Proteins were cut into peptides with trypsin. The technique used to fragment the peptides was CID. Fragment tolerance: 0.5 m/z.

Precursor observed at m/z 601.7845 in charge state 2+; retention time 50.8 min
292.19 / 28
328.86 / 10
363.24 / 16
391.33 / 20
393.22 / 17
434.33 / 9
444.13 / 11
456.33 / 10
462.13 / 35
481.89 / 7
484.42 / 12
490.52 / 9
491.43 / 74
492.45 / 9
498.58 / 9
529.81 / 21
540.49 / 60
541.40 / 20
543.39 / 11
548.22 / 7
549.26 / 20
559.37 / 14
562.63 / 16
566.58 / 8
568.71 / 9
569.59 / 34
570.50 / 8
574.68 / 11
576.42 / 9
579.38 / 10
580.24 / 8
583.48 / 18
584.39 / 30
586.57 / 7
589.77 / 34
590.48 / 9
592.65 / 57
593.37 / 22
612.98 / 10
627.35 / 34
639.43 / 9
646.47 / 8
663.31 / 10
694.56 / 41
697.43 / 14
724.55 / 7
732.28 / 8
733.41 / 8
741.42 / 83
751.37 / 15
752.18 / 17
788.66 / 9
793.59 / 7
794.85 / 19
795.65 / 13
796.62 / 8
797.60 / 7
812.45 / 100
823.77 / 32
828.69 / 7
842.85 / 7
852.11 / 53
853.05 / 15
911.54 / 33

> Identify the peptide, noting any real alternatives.
SGFVANSFAM[+15.9949]R
Conf.: 0.99

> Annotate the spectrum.
292.19 b3+, 363.24 a4+, 391.33 b4+, 393.22 y3+, 434.33 a5+, 456.33 y8++, 529.81 y9++, 540.49 y4+, 541.40 y4+ isotope, 559.37 b6-NH3+, 576.42 b6+, 592.65 parent-H2O++, 627.35 y5+, 646.47 b7-NH3+, 663.31 b7+, 741.42 y6+, 812.45 y7+, 911.54 y8+